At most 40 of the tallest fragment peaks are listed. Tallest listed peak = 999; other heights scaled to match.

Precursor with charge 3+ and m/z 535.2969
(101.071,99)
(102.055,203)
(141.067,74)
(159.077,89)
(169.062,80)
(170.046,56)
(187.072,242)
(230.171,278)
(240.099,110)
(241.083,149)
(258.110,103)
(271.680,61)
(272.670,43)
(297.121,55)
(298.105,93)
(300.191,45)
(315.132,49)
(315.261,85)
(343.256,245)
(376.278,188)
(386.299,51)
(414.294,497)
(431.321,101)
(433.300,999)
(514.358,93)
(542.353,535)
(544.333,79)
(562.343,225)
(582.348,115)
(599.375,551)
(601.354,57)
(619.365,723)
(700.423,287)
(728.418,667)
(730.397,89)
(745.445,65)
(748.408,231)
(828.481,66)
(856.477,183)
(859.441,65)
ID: [TMT6plex]-LAQGEQEGEGK[TMT6plex] - very high
Mods: a TMT 6/10/11-plex tag on the N-terminus and a TMT 6/10/11-plex tag on K11
Formula: C62[13C]8H116N16[15N]2O24
Calculated monoisotopic mass: 1602.8619 Da
Precursor error: +4.3 ppm
Share of listed intensity explained: 92%
Bonds covered: 10 of 10
Species: Desulfitobacterium hafniense
Precursor neutral mass: 1602.869 Da
Stretches of unproven order: none
Annotated peaks: 101.07: immonium Q | 102.06: immonium E | 159.08: int(GE-CO) | 169.06: int(GE-H2O) | 187.07: int(GE) | 230.17: cleaved tag | 240.10: int(EQ-H2O) | 258.11: int(EQ) | 272.67: y3-H2O++ | 297.12: int(QGE-H2O) | 315.13: int(QGE) | 315.26: a1 | 343.26: b1 | 376.28: y1 | 386.30: a2 | 414.29: b2 | 433.30: y2 | 514.36: a3 | 542.35: b3 | 544.33: y3-H2O | 562.34: y3 | 582.35: b4-NH3 | 599.38: b4 | 601.35: y4-H2O | 619.37: y4 | 700.42: a5 | 728.42: b5 | 730.40: y5-H2O | 748.41: y5 | 828.48: a6 | 856.48: b6 | 859.44: y6-NH3

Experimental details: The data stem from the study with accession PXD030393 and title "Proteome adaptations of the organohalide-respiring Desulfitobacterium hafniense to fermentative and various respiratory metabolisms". Species sampled: Desulfitobacterium hafniense DCB-2. The peptides result from digestion with trypsin. Recorded with HCD fragmentation (instrument: Orbitrap Fusion Lumos).